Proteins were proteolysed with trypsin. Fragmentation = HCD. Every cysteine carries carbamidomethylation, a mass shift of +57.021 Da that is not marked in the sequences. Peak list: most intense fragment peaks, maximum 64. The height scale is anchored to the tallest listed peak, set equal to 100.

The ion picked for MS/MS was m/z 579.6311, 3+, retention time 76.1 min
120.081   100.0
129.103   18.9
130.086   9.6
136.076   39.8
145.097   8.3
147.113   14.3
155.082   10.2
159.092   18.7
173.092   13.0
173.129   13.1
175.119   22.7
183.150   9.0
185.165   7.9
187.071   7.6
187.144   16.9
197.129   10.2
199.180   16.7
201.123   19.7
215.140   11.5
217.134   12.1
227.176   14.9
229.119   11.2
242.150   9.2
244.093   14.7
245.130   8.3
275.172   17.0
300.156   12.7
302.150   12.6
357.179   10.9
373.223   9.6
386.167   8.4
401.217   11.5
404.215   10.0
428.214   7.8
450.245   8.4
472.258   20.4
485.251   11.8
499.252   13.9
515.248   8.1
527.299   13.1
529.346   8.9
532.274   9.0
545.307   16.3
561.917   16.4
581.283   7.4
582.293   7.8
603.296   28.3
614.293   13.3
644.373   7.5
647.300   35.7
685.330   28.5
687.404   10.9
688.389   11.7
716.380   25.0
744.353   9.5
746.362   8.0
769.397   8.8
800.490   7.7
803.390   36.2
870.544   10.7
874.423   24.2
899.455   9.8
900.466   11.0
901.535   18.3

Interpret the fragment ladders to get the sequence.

Precursor m/z 579.6311, charge 3+, neutral mass 1735.871 Da.

y ions, from the C-terminus, starting at water plus a proton (19.018):
y1 147.113: +128.095 = K
y(n) 275.172: +128.059 = a gap that fits Q, or A + G (order open)
y(n) 404.215: +129.043 = E
y(n) 532.274: +128.059 = Q
y(n) 647.300: +115.026 = D
y(n) 746.362: +99.062 = V
y(n) 803.390: +57.028 = G
y(n) 874.423: +71.033 = A
Intact peptide (MH+) less the final y ion: 862.46 = unidentified residues

b-ion ladder, read starting at the N-terminus, from a single proton (1.007):
b2 245.130: +244.123 = a gap that fits F + P, or L/I + M (order open)
b3 302.150: +57.020 = G
b4 401.217: +99.067 = V
b5 472.258: +71.041 = A
b6 603.296: +131.038 = M
b7 716.380: +113.084 = L/I

From b 716.380, y 874.423 and the neutral mass: 147.08 = F

These singly charged ions give only part of the sequence: {244.123}GVAMLFAGVDQE{128.059}K. L = Leu or Ile.

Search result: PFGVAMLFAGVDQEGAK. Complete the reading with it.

Gap 244.123 -> PF (244.121)
Gap 128.059 -> GA (128.059)
Whole peptide: calculated 1735.860 Da, measured 1735.871.

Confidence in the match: 0.99
Assigned peaks:
imm. F 120.081
y8 803.390
y6 647.300
b6 603.296
b7 716.380
y9 874.423
b5 472.258
y2-NH3 201.123
y1-H2O 129.103
y3 275.172
internal DQ 244.093
y1 147.113
b3 302.150
a2 217.134
a7 688.389
b4 401.217
y4 404.215
y1-NH3 130.086
a4 373.223
y5 532.274
internal QEGA 386.167
b2 245.130
y5-NH3 515.248
y7 746.362
internal EG 187.071